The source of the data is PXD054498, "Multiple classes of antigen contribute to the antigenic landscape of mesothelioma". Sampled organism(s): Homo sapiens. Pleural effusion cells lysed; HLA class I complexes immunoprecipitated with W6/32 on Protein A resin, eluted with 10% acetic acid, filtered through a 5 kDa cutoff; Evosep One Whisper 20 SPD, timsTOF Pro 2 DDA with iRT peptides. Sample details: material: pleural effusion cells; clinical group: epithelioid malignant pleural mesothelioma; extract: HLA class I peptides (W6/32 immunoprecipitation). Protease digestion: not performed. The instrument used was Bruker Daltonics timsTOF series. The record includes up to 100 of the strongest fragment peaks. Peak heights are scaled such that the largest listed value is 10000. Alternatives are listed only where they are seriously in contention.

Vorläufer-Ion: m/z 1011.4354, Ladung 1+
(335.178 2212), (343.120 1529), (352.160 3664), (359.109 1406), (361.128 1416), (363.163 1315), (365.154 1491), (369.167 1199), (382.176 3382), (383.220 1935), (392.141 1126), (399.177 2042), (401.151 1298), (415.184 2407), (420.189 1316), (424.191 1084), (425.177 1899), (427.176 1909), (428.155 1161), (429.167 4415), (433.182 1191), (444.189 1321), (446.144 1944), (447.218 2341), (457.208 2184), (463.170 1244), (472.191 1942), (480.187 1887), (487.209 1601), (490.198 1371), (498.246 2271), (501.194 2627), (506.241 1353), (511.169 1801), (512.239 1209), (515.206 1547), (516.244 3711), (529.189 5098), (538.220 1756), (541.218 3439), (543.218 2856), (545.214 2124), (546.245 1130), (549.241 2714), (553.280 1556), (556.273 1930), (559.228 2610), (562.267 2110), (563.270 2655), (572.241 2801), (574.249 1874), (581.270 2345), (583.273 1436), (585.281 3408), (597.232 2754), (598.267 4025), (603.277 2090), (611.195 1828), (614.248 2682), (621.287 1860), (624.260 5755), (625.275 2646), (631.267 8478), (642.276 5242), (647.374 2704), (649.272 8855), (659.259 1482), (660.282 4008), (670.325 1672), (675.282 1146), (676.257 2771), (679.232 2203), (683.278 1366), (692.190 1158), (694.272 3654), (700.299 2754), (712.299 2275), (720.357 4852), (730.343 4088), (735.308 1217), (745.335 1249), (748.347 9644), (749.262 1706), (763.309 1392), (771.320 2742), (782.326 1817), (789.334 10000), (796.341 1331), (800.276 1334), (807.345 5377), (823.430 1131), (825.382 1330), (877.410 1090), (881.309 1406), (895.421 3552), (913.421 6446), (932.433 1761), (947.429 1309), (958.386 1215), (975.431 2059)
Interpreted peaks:
352.160 → y2
712.299 → y6
825.382 → y7
415.184 → b4
472.191 → b5
559.228 → b6
660.282 → b7
807.345 → b8
694.272 → y6-H2O
541.218 → b6-H2O
642.276 → b7-H2O
789.334 → b8-H2O
Top hit: ADIDGSTFW 0.99
Modified residues: none; Chemical formula: C46H62N10O16; Calculated monoisotopic mass: 1010.4345 Da; Mass error: -6.3 ppm; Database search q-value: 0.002; From protein: 60S ribosomal export protein NMD3 (NMD3, Q96D46); Residues: 292-300; Protein's organism: Homo sapiens; Observed mass: 1010.428 Da; Stretches of unproven order: A1-D2